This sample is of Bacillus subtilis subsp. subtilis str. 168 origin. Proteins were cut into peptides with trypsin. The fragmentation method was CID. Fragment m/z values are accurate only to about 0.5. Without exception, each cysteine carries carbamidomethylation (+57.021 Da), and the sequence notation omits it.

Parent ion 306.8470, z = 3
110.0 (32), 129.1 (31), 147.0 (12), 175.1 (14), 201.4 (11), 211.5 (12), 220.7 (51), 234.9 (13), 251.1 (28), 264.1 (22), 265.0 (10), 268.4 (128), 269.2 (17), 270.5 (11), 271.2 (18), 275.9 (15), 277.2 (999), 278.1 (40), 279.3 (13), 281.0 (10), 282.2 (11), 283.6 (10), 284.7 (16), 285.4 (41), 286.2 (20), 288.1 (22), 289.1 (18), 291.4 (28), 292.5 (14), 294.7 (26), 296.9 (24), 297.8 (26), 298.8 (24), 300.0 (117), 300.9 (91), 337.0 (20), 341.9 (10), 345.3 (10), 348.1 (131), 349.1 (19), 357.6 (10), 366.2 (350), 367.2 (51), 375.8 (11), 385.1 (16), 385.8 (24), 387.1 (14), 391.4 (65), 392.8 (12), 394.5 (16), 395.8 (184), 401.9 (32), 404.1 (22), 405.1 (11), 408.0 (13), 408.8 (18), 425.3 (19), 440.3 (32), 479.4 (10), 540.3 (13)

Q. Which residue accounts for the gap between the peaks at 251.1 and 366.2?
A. The peaks are 115.1 apart, matching aspartate (D) with residue mass 115.0.

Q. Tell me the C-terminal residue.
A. Lysine, K.

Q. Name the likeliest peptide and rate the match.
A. HIDIHRK (fairly confident)

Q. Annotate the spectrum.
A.
129.1  y1-H2O+
251.1  b2+
268.4  y4-H2O++
277.2  y4++
348.1  b3-H2O+
366.2  b3+
367.2  b3+ M+1
391.4  y6++
440.3  y3+

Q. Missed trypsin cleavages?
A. After R6; 1 in total.

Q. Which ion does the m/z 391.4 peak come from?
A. Peak at m/z 391.4, assigned y6++: the last 6 residues (IDIHRK), charge 2+.